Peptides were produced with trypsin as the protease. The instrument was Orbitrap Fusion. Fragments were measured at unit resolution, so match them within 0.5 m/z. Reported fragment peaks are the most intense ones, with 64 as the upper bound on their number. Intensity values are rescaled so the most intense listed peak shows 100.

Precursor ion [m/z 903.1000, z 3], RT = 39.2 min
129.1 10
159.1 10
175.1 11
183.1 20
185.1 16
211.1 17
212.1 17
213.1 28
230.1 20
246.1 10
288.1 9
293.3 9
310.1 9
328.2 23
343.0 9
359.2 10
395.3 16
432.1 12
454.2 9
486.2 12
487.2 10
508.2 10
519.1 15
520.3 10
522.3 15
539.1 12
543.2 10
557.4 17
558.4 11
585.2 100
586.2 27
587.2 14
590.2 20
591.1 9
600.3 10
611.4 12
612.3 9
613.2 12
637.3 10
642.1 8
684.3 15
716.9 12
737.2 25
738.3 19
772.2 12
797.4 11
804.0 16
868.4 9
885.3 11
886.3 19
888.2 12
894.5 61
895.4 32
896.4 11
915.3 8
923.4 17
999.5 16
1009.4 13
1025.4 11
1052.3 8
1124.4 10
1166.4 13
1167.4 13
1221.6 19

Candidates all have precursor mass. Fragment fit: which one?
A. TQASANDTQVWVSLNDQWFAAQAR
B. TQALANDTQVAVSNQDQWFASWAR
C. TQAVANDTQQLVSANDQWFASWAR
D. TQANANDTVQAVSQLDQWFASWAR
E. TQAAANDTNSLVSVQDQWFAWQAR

It is D, TQANANDTVQAVSQLDQWFASWAR. Per candidate, the matched b and y ions number 4 for A, 10 for B, 10 for C, 13 for D and 4 for E.

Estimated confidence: high, 99%
Identified fragments: 159.1 (immonium W); 175.1 (y1); 230.1 (b2); 246.1 (y2); 432.1 (y3); 486.2 (b5); 519.1 (y4); 590.2 (y5); 591.1 (y5 iso1); 600.3 (b6); 737.2 (y6); 797.4 (y13++); 915.3 (b9); 923.4 (y7); 1166.4 (y9)